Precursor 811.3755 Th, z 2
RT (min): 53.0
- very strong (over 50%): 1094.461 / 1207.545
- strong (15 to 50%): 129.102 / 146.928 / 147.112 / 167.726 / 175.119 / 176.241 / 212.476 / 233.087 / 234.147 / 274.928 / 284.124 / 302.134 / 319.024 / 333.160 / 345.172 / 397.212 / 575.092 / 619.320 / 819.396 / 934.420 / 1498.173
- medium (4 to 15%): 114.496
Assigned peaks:
m/z 175.12: y(1)
m/z 619.32: y(6)
m/z 819.40: y(8)
m/z 934.42: y(9)
m/z 1094.46: y(10)
m/z 1207.55: y(11)
m/z 302.13: b(3)
m/z 284.12: b(3)-H2O
m/z 397.21: b(4)-H2O
Likeliest peptide: ETALLC(cam)DAESSAAQR
Confidence: 0.99
Formula: C64H108N20O27S; Monoisotopic mass: 1620.7413 Da; Error: -3.0 ppm; Bond coverage: 7 of 14; Observed mass: 1620.736 Da; Order not shown by the fragments: E1-A3, A8-E9, S10-Q14

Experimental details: Taxon: Trypanosoma brucei. Sample details: material: culture supernatant (released proteins); medium: Creek's Minimal Medium without serum; time: stumpy form; extract: acetone-precipitated protein, in-gel trypsin digest. The digest was prepared with trypsin. Note that the instrument was Q Exactive.